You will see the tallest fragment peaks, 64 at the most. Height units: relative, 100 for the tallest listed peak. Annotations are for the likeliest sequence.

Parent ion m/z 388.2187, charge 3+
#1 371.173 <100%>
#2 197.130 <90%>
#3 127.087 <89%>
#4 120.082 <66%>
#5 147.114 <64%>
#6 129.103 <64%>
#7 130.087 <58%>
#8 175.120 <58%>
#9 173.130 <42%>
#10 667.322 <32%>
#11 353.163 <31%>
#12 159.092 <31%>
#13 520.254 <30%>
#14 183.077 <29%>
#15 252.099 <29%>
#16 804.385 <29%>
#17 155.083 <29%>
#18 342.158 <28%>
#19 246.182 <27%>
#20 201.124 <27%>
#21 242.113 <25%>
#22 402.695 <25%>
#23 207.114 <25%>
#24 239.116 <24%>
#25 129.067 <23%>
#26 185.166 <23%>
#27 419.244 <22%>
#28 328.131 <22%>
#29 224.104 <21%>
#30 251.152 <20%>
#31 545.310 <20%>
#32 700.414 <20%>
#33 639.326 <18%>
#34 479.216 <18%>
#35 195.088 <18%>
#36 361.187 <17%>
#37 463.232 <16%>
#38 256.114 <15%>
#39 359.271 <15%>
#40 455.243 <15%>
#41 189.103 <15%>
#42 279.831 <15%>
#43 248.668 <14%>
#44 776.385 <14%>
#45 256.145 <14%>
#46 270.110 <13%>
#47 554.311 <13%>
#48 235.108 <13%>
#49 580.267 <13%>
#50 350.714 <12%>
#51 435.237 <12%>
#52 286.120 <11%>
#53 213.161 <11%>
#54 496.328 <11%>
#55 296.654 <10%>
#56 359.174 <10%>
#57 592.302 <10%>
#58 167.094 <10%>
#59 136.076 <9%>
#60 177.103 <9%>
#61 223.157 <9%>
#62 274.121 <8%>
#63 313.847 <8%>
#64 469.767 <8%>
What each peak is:
147.114 → y1
246.182 → y2
359.271 → y3
496.328 → y4
248.668 → y4²⁺
700.414 → y6
350.714 → y6²⁺
419.244 → y7²⁺
279.831 → y7³⁺
469.767 → y8²⁺
463.232 → b4
520.254 → b5
667.322 → b6
804.385 → b7
402.695 → b7²⁺
129.103 → y1-H2O
130.087 → y1-NH3
207.114 → b2-H2O
197.130 → a2
435.237 → a4
639.326 → a6
776.385 → a7
342.158 → internal HGF
455.243 → internal GFHL
479.216 → internal HGFH
120.082 → imm. F
Candidates:
1. (pyro)-QITHGFHLVK 0.99
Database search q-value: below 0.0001
Stretches of unproven order: Q1-I2

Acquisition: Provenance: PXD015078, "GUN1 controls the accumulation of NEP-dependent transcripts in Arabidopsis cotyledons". The analysed material came from Arabidopsis thaliana. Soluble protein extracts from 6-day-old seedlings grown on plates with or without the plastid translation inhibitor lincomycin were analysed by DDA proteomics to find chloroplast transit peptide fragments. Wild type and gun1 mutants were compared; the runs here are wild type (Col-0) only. Sample conditions: strain: Col-0; genotype: wild type; material: seedlings (cotyledons); treatment: lincomycin; time: 6 days after sowing; extract: soluble protein fraction. Digestion: trypsin. What were the spectra measured on? Q Exactive.